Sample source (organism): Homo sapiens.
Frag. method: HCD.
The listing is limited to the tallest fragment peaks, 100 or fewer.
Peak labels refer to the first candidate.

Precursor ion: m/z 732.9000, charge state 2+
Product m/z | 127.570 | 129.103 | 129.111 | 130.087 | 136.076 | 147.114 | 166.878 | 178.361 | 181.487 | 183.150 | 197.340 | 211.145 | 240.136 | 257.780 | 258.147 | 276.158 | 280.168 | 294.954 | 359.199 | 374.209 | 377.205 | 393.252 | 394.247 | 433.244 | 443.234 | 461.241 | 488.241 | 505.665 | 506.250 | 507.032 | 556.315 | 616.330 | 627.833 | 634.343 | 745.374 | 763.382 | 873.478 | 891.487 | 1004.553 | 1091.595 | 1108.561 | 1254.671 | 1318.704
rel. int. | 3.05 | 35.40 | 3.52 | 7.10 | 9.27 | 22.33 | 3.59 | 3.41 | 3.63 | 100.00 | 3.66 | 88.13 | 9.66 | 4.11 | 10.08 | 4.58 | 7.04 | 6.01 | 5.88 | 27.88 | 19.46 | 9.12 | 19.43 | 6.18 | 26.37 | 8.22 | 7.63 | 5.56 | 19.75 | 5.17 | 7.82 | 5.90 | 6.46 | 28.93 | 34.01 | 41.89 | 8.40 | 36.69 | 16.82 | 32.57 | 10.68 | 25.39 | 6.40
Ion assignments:
129.103 → y1-H2O
130.087 → y1-NH3
136.076 → Imm-Y
147.114 → y1
183.150 → a2
211.145 → b2
258.147 → y2-H2O
276.158 → y2
359.199 → y3-H2O
374.209 → b3
377.205 → y3
433.244 → a4
443.234 → b4-H2O
461.241 → b4
488.241 → y4-H2O
506.250 → y4
556.315 → b5-H2O
616.330 → y5-H2O
627.833 → y10^2
634.343 → y5
745.374 → y6-H2O
763.382 → y6
873.478 → y7-H2O
891.487 → y7
1004.553 → y8
1091.595 → y9
1254.671 → y10
1318.704 → b11
ID: PLYSIKEKETEK
Confidence in the match: strong
Formula: C66H109N15O22
Calculated mass: 1463.7872 Da
Error: -1.2 ppm
Share of listed intensity explained: 87%
Measured neutral mass: 1463.785 Da